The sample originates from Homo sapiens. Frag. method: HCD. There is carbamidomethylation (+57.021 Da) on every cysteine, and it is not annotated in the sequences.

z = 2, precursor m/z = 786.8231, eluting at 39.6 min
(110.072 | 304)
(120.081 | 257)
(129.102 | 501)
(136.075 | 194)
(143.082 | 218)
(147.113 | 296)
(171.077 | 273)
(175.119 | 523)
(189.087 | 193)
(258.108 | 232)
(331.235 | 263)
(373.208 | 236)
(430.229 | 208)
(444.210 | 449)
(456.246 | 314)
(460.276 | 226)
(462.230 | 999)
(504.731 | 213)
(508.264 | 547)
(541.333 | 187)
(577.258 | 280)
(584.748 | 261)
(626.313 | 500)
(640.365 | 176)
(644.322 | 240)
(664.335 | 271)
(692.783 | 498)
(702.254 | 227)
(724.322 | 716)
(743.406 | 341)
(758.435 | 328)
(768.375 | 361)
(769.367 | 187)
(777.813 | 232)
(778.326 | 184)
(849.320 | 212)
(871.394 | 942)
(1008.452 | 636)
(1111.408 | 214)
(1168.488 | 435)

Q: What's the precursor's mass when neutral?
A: Take the m/z, subtract 1.00728, multiply what remains by 2, and you get 1571.632 Da.

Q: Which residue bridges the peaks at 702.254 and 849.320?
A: The gap is 147.066, which matches phenylalanine (F), residue mass 147.068.

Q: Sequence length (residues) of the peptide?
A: The peptide has 13 residues.

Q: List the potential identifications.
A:
  STSECHFFN[Deamidated]GTER, probability 0.99

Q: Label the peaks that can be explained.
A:
  110.072 H immonium
  120.081 F immonium
  171.077 b(2)-H2O
  175.119 y(1)
  189.087 b(2)
  258.108 b(3)-H2O
  462.230 y(4)
  504.731 y(8)++
  577.258 y(5)
  584.748 y(9)++
  692.783 y(11)++
  702.254 b(6)
  724.322 y(6)
  777.813 prec-H2O++
  849.320 b(7)
  871.394 y(7)
  1008.452 y(8)
  1111.408 b(9)
  1168.488 y(9)

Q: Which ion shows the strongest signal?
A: Ion: y(4). m/z: 462.230. Corresponds to the last 4 residues (GTER), charge 1+.

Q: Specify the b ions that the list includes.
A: b2, b6, b7 and b9.

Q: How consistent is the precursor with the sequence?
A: The calculated m/z equals 786.8228; accordingly, the error equals +0.4 ppm.

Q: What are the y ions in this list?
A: y1, y4, y5, y6, y7, y8, y9 and y11.